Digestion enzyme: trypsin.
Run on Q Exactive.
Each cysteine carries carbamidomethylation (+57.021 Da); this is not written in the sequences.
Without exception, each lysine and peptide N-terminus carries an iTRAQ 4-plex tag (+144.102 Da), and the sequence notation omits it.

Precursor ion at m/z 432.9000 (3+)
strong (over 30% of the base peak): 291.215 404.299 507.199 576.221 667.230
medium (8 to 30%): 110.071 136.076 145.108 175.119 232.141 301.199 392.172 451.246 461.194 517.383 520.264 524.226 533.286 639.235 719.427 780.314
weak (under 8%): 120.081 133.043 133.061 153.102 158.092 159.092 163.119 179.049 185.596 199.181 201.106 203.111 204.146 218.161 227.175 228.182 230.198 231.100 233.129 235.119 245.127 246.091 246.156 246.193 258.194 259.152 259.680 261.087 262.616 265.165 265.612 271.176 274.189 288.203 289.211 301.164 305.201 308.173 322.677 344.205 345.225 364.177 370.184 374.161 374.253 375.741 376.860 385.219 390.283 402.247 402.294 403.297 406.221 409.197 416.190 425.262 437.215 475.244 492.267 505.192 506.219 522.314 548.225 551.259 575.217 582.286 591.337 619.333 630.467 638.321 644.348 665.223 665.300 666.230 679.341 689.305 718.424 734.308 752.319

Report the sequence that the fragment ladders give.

Taking the precursor at m/z 432.9000 with its charge of 3+, we get a neutral mass of 1295.678 Da.

From the C-terminus, the y series, with water plus one proton (19.018) as its origin:
y1 291.215: +272.197 = K(+144.10)
y2 404.299: +113.084 = L/I
y3 517.383: +113.084 = L/I
y4 630.467: +113.084 = L/I
What remains between the final y ion and the whole peptide (MH+)? 666.22 = unidentified residues

The b-ion series, read from the N-terminus, with a start of 1.007 (one proton):
b1 232.141: +231.134 = S with the terminal +144.10
b2 392.172: +160.031 = C(+57.02)
b3 507.199: +115.027 = a gap consistent with D
b4 667.230: +160.031 = C(+57.02)
b5 780.314: +113.084 = L/I
Remainder from the last b ion to MH+ minus water: 498.36 = unidentified residues

That gives SC[gap 115.027]CLLLK; these steps do not settle the rest. Each L may be isoleucine.

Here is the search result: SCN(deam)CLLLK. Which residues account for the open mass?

N(deam) weighs 115.027, for the gap of 115.027.
Whole peptide: calculated 1295.682 Da, measured 1295.678.

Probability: 99%
Annotation: 133.043 C(cam) immonium | 145.108 intact tag | 199.181 int LL-28 | 204.146 a_1 | 227.175 int LL | 232.141 b_1 | 274.189 y_1-17 | 291.215 y_1 | 364.177 a_2 | 374.161 b_2-18 | 392.172 b_2 | 404.299 y_2 | 507.199 b_3 | 517.383 y_3 | 533.286 y_7^2+ | 630.467 y_4 | 639.235 a_4 | 667.230 b_4 | 752.319 a_5 | 780.314 b_5